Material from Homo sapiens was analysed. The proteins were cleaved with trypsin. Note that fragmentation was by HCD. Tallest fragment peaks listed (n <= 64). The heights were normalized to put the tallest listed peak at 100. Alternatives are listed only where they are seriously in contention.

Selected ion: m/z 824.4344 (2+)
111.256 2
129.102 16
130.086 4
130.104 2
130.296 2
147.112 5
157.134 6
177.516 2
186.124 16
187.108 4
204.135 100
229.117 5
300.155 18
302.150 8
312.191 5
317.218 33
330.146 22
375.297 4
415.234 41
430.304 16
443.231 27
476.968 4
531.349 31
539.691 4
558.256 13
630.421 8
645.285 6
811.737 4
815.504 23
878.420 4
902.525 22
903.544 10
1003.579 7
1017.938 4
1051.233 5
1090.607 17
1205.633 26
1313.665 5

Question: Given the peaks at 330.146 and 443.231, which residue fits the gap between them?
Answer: The residue matching the gap of 113.085 is leucine or isoleucine (L/I), residue mass 113.084.

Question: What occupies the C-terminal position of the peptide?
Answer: That is lysine (K).

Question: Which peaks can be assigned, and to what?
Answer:
147.112,y1+ +K
204.135,y2+ +G
317.218,y3+ +I
430.304,y4+ +L
531.349,y5+ +T
630.421,y6+ +V
815.504,y8+ +GQ
902.525,y9+ +S
1003.579,y10+ +T
1090.607,y11+ +S
1205.633,y12+ +D
330.146,b3+ +(pyro)-QFA
443.231,b4+ +I
558.256,b5+ +D
645.285,b6+ +S
129.102,y1-H2O+
130.086,y1-NH3+
186.124,y2-H2O+
187.108,y2-NH3+
302.150,a3+
415.234,a4+
229.117,int ID
300.155,int AID
130.104,y1-H2O+ M+1

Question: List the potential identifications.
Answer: (pyro)-QFAIDSTSGQVTLIGK
Chance of being right: 0.99

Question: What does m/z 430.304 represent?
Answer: mz=430.304; ion=y4+; description=the last 4 residues (LIGK), charge 1+